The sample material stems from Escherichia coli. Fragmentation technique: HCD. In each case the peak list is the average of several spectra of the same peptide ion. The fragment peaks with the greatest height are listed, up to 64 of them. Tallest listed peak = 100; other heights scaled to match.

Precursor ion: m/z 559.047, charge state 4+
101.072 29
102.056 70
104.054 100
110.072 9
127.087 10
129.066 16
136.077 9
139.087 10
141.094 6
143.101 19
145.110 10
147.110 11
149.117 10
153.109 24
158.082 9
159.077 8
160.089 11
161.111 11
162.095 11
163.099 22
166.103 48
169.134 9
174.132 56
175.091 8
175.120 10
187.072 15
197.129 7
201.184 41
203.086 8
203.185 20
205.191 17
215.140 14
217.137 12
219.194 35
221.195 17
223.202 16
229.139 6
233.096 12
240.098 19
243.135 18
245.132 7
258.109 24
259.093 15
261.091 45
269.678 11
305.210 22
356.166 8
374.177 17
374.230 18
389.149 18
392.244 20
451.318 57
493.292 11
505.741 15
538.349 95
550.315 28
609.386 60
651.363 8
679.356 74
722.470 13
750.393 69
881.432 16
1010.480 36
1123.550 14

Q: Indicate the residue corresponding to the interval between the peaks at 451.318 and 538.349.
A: The observed gap, 87.031, agrees with the residue mass of serine (S), 87.032.

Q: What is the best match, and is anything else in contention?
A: (itraq8)-STGEAMELMEQLASK(itraq8) - almost certain, 99%

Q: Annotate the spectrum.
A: 101.07 = imm. Q, 102.06 = imm. E, 104.05 = imm. M, 159.08 = TG internal, 175.09 = AM-CO internal, 187.07 = GE internal, 203.09 = AM internal, 215.14 = EL-CO internal, 217.14 = LM-CO internal, 233.10 = ME-CO internal, 240.10 = EQ-H2O internal, 243.14 = EL internal, 245.13 = LM internal, 258.11 = EQ internal, 261.09 = ME internal, 269.68 = y2++, 305.21 = intact tag, 356.17 = MEL-H2O internal, 374.18 = MEL internal, 389.15 = MEQ internal, 392.24 = b1+, 451.32 = y1+, 493.29 = b2+, 538.35 = y2+, 550.32 = b3+, 609.39 = y3+, 651.36 = a4+, 679.36 = b4+, 722.47 = y4+, 750.39 = b5+, 881.43 = b6+, 1010.48 = b7+, 1123.55 = b8+

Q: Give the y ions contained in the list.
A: y1, y2, y3 and y4.

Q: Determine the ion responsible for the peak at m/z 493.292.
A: Ion b2+ is the peak at m/z 493.292: the first 2 residues (ST), charge 1+.

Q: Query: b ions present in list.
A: b1, b2, b3, b4, b5, b6, b7 and b8.